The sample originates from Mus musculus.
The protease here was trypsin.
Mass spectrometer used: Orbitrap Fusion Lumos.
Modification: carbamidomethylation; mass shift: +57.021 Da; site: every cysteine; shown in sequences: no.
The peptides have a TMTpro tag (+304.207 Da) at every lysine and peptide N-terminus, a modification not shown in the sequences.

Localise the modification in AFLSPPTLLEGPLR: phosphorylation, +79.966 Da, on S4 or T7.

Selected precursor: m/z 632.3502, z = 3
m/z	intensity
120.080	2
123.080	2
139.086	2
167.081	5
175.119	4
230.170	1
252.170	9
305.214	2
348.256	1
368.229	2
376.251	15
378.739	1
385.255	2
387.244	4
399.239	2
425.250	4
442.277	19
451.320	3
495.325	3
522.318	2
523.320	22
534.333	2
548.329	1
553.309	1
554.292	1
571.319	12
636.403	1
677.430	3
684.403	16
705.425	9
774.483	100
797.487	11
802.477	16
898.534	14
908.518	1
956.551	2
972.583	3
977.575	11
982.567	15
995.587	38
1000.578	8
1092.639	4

The ion evidence from y8 at 898.534, y9 at 995.587 and y10 at 1092.639 matches a modified S4 and not a modification on T7. site: S4 | peptide: AFLS[Phospho]PPTLLEGPLR.

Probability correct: 99%
Peak identities:
175.12 → y1 +R
385.26 → y3 +PL
442.28 → y4 +G
571.32 → y5 +E
684.40 → y6 +L
797.49 → y7 +L
898.53 → y8 +T
995.59 → y9 +P
1092.64 → y10 +P
376.25 → b1 +A
523.32 → b2 +F
636.40 → b3 +L
368.23 → y3-NH3
425.25 → y4-NH3
553.31 → y5-H2O
554.29 → y5-NH3
977.58 → y9-H2O
705.43 → b4-H3PO4
802.48 → b5-H3PO4
1000.58 → b7-H3PO4
348.26 → a1
495.33 → a2
120.08 → F immonium
305.21 → tag ion